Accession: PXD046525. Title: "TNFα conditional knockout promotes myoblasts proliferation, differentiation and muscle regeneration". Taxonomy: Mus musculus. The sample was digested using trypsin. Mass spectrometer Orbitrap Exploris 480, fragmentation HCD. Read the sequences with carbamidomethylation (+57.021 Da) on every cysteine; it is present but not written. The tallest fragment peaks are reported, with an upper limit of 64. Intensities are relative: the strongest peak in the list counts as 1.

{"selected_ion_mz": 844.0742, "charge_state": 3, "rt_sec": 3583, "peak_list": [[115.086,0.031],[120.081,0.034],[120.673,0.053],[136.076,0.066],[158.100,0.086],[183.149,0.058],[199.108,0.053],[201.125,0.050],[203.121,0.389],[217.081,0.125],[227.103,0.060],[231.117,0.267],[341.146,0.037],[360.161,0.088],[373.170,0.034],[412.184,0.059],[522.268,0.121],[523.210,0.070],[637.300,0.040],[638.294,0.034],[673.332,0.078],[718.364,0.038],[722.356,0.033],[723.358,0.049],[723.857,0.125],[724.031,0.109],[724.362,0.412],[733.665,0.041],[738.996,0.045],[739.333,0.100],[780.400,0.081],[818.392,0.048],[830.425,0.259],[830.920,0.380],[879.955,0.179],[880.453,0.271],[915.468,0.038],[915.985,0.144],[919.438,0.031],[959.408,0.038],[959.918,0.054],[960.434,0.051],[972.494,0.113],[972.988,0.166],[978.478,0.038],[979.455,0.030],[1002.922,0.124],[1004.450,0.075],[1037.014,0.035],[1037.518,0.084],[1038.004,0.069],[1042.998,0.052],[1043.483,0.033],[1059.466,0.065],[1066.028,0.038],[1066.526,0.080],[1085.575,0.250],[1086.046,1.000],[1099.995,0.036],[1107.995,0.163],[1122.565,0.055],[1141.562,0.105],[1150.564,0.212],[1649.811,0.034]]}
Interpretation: unidentified